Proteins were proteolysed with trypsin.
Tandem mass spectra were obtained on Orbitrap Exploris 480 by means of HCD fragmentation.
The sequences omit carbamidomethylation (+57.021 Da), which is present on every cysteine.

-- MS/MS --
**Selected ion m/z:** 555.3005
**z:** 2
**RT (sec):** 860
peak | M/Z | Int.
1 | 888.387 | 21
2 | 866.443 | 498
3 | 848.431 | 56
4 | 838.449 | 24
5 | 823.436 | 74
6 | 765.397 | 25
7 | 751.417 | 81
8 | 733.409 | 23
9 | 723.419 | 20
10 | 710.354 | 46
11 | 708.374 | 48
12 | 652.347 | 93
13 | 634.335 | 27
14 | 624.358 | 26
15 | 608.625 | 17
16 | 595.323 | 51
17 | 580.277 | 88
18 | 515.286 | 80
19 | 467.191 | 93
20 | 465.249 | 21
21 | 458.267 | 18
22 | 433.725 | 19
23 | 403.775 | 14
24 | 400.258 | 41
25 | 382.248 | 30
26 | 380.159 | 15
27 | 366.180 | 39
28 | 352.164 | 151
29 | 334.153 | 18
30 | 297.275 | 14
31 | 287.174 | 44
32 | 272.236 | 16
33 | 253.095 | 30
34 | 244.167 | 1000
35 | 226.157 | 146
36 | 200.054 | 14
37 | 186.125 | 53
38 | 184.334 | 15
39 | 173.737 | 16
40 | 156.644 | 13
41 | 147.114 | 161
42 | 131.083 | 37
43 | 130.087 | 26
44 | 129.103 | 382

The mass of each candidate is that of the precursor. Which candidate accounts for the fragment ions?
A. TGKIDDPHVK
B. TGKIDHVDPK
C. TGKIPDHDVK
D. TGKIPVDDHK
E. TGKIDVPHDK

Answer B: TGKIDHVDPK.

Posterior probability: 0.99
Fragment annotation:
147.11 y1
244.17 y2
458.27 y4
595.32 y5
710.35 y6
823.44 y7
287.17 b3
400.26 b4
515.29 b5
652.35 b6
751.42 b7
866.44 b8
433.73 b8(2+)
129.10 y1-H2O
130.09 y1-NH3
226.16 y2-H2O
382.25 b4-H2O
634.34 b6-H2O
733.41 b7-H2O
848.43 b8-H2O
131.08 a2
723.42 a7
838.45 a8
186.13 int. GK
253.10 int. DH
352.16 int. DHV
366.18 int. IDH
465.25 int. IDHV
467.19 int. DHVD